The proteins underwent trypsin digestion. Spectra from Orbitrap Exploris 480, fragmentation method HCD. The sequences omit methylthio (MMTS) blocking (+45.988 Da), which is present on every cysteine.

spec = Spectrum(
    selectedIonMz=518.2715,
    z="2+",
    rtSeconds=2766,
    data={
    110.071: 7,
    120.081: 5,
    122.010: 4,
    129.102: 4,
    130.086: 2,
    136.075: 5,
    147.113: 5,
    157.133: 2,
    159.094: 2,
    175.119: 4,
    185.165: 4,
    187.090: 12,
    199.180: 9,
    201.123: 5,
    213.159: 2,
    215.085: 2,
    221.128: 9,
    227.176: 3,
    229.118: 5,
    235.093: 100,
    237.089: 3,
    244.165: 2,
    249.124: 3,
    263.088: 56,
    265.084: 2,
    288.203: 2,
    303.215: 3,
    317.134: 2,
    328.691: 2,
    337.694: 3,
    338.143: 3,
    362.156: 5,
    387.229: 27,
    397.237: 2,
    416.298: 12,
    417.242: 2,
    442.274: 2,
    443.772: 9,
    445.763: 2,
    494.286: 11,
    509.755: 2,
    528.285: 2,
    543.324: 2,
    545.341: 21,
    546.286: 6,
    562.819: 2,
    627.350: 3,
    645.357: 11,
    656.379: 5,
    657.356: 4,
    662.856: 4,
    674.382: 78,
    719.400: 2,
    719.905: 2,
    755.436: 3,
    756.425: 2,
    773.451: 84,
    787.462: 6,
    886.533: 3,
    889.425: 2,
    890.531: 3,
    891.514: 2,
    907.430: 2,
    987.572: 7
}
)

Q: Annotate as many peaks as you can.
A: 147.11 = y1 +K, 303.22 = y2 +R, 416.30 = y3 +L, 545.34 = y4 +E, 674.38 = y5 +E, 337.69 = y5(2+), 773.45 = y6 +V, 387.23 = y6(2+), 886.53 = y7 +L, 443.77 = y7(2+), 263.09 = b2 +CL, 362.16 = b3 +V, 889.43 = b7, 129.10 = y1-H2O, 130.09 = y1-NH3, 657.36 = y5-NH3, 328.69 = y5-H2O(2+), 755.44 = y6-H2O, 756.43 = y6-NH3, 122.01 = a1, 235.09 = a2, 509.76 = precursor-NH3(2+), 185.17 = LV-CO internal, 201.12 = VE-CO internal, 213.16 = LV internal, 229.12 = VE internal

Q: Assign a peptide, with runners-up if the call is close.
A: CLVEELRK (prob. 99%)

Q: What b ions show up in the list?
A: b2, b3 and b7.

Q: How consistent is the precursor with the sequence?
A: The calculated m/z equals 518.2699; accordingly, the error equals +3.1 ppm.